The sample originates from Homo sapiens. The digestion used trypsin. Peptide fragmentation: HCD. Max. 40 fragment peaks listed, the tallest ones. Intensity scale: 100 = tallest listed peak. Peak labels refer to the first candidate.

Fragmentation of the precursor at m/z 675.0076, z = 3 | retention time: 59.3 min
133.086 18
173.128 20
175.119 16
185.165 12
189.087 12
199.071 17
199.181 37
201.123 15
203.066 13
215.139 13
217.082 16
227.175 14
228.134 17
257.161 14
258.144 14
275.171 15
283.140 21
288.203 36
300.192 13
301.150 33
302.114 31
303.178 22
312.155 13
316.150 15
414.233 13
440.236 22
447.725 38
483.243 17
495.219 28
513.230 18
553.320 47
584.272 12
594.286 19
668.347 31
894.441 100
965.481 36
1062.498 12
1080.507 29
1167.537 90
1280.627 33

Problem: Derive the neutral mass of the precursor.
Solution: 2022.001 Da, from (m/z − 1.00728) × 3.

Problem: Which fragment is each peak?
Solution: int(SI-28) (173.128), y1 (175.119), a2 (189.087), b2-18 (199.071), int(II-28) (199.181), int(SI) (201.123), int(SD) (203.066), b2 (217.082), int(II) (227.175), int(IN) (228.134), int(NSV-18) (283.140), int(SVI) (300.192), int(NSV) (301.150), y2 (303.178), b3-18 (312.155), int(ISD) (316.150), int(INSV) (414.233), y3 (440.236), y7^2 (447.725), y8^2 (483.243), int(EDLH) (495.219), b5-18 (513.230), y4 (553.320), y10^2 (584.272), y5 (668.347), y7 (894.441), y8 (965.481), y9-18 (1062.498), y9 (1080.507), y10 (1167.537), y11 (1280.627)

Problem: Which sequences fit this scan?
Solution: ESINSVIISDAPEDLHQR
Estimated probability: 0.99

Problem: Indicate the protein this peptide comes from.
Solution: ATP-dependent RNA helicase TDRD9 (TDRD9, Q8NDG6), residues 1177 to 1194.

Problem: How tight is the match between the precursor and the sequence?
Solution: Expected m/z 675.0079; deviation -0.4 ppm.

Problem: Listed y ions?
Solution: y1, y2, y3, y4, y5, y7, y8, y9, y10 and y11.